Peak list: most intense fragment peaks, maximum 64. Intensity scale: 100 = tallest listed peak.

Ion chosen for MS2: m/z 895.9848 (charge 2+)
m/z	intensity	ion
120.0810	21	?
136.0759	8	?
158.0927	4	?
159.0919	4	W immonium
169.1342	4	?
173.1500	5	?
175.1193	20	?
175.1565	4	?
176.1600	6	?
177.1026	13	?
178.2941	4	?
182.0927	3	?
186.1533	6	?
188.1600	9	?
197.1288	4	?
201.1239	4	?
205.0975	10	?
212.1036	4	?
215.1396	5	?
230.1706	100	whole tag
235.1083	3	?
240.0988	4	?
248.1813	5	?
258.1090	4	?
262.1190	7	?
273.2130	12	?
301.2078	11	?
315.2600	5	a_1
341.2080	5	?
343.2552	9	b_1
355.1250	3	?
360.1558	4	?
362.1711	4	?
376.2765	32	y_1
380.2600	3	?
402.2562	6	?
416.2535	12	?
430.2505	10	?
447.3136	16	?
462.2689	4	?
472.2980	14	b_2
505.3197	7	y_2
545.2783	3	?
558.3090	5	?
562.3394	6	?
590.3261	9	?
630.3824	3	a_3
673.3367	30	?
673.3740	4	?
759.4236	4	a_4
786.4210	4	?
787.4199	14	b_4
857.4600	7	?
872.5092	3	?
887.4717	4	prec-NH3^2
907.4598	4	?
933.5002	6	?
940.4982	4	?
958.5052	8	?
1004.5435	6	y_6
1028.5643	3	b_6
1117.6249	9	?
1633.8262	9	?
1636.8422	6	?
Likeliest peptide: [TMT6plex]-LEWELQEEEK[TMT6plex]
How sure: 90%
Modifications: a TMT 6/10/11-plex tag on the N-terminus and a TMT 6/10/11-plex tag on K10 | Chemical formula: C75[13C]8H129N15[15N]2O26 | Theoretical neutral mass: 1789.9504 Da | Intensity explained: 36% | Bond coverage: 6 of 9 | Organism: Mus musculus | Observed mass: 1789.955 Da | Order not fixed by the main ion series: W3-E4, L5-Q6
Further peaks fit a co-eluting peptide: [TMT6plex]-AEQDIATLEQSISR, 2+, precursor 895.48. Ions: y_1 175.12, b_2 430.25, y_4 462.27, b_3 558.31, y_5 590.33, b_4 673.34, b_5 786.42, b_6 857.46, y_8 933.50, b_7 958.51, y_10 1117.62

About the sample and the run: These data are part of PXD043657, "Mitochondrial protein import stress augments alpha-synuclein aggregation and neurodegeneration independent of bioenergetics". Sample organism: Mus musculus. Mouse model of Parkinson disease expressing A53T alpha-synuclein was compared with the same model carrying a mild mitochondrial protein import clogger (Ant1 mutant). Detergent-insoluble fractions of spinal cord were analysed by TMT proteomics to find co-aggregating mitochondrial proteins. Conditions of this sample: material: spinal cord, Triton X-100 insoluble fraction; extract: 0.5% Triton X-100 insoluble fraction. Peptides were generated by digestion with trypsin. Instrument for these spectra: Orbitrap Fusion Lumos.